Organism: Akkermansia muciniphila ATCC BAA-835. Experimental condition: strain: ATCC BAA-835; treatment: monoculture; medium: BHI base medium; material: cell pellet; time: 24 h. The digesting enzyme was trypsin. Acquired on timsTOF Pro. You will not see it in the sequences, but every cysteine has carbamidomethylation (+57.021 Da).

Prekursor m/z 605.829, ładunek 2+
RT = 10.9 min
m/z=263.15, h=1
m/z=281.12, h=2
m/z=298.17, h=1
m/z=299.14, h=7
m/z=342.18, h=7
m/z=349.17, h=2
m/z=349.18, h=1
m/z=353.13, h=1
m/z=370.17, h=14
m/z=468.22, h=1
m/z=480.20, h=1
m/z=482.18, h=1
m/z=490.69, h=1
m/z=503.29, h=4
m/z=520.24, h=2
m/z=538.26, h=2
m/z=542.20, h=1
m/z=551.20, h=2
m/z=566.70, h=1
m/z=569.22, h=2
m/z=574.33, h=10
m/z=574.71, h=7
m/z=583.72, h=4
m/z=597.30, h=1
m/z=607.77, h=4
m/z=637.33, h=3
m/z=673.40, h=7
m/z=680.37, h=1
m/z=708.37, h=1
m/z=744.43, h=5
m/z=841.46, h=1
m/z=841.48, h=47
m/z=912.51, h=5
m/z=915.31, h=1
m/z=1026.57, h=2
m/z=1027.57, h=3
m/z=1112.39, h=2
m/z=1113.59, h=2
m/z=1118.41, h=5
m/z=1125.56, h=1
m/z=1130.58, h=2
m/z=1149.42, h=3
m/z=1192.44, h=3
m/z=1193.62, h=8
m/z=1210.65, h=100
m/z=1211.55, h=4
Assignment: PSNAPAVASAAVR
Assignment confidence: near certain, 99%
Not ruled out: none
Explained intensity: 76%
Protein: Uncharacterized protein (Amuc_1411, B2UKW1)
Position in protein: 101-113
Precursor neutral mass: 1209.643 Da
Peptide ends: one end was not made by the enzyme
Order not fixed by the main ion series: S9-R13
Ions assigned:
281.12 b3-H2O+
299.14 b3+
342.18 a4+
370.17 b4+
503.29 y5+
538.26 b6+
574.33 y6+
637.33 b7+
673.40 y7+
680.37 a8+
708.37 b8+
744.43 y8+
841.48 y9+
912.51 y10+
1026.57 y11+
1027.57 y11+ isotope
1113.59 y12+
1210.65 precursor+